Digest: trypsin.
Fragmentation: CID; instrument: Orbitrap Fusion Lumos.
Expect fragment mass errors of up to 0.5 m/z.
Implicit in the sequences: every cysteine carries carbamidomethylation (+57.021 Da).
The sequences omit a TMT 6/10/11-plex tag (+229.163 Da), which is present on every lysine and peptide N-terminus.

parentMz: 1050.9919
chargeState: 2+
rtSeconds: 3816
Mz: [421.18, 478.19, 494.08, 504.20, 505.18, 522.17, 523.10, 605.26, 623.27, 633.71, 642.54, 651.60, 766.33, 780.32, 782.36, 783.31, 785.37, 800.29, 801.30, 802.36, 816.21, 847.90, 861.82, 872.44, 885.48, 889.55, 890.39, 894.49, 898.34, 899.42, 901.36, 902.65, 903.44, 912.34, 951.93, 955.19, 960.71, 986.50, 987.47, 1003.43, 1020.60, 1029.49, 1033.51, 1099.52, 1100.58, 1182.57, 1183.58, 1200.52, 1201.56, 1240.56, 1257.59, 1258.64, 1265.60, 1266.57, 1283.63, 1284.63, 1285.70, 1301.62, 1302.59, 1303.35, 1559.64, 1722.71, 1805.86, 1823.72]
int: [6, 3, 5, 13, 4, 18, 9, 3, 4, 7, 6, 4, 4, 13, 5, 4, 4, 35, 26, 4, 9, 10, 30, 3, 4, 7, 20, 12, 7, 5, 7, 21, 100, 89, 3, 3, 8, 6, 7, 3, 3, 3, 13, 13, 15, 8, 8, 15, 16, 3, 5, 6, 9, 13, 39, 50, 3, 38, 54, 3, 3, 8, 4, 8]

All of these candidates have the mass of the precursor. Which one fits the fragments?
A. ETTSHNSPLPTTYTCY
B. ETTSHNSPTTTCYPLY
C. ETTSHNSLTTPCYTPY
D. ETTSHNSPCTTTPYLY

Best fit: C
Ion matches (b and y): 4 for A, 7 for B, 13 for C and 5 for D.

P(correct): 0.99
Peaks accounted for: 800.29 = y6 | 901.36 = y7 | 785.37 = b5 | 986.50 = b7 | 1099.52 = b8 | 1200.52 = b9 | 1301.62 = b10 | 780.32 = b12^2 | 912.34 = b14^2 | 782.36 = y6-H2O | 1182.57 = b9-H2O | 1283.63 = b10-H2O | 1284.63 = b10-NH3 | 1805.86 = b14-NH3 | 1285.70 = b10-NH3 iso1